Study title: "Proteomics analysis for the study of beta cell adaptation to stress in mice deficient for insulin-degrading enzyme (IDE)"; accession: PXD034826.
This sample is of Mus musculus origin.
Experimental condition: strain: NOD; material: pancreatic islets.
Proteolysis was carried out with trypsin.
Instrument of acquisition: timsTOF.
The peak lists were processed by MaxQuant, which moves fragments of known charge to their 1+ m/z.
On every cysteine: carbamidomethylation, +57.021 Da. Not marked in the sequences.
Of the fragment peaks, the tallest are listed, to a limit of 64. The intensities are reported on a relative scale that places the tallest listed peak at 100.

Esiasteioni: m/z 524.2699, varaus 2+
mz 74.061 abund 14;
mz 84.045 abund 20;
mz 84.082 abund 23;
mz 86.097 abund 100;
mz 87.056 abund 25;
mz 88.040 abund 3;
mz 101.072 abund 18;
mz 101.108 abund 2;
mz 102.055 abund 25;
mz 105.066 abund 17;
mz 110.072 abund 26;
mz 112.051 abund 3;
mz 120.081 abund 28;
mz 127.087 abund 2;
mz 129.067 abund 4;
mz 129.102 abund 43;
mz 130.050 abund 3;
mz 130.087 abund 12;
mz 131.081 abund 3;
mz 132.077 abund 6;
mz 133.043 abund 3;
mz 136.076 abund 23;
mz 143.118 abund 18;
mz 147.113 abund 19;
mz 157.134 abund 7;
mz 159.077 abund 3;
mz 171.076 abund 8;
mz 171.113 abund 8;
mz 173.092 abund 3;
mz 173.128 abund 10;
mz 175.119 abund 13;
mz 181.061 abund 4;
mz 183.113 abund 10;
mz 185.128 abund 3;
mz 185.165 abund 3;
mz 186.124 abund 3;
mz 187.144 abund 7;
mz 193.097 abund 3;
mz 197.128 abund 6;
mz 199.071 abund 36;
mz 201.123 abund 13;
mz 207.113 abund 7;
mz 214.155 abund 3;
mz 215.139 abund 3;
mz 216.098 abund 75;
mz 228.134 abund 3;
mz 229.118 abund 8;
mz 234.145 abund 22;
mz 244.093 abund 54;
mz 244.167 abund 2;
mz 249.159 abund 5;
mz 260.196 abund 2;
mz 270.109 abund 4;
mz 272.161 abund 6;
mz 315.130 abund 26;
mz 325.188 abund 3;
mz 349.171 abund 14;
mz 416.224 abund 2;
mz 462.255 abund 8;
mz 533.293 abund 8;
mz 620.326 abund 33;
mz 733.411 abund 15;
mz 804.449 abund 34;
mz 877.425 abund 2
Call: ENALSSEAVK
Confidence: very strong
Monoisotopic mass: 1046.5244 Da; Precursor error: +0.8 ppm; Share of listed intensity explained: 64%; Bonds covered: 5 of 9; Precursor neutral mass: 1046.525 Da; Stretches of unproven order: E1-N2, S6-V9
Interpreted peaks: 84.045 is imm(E-18), 84.082 is imm(K-17), 86.097 is imm(L/I), 87.056 is imm(N), 101.108 is imm(K), 102.055 is a1, 129.102 is y1-18, 130.087 is y1-17, 143.118 is int AV-28, 147.113 is y1, 157.134 is int AL-28, 171.113 is int AV, 173.128 is int LS-28, 183.113 is int LS-18, 185.128 is int AL, 201.123 is int LS, 216.098 is a2, 244.093 is b2, 272.161 is int ALS, 315.130 is b3, 533.293 is y5, 620.326 is y6, 733.411 is y7, 804.449 is y8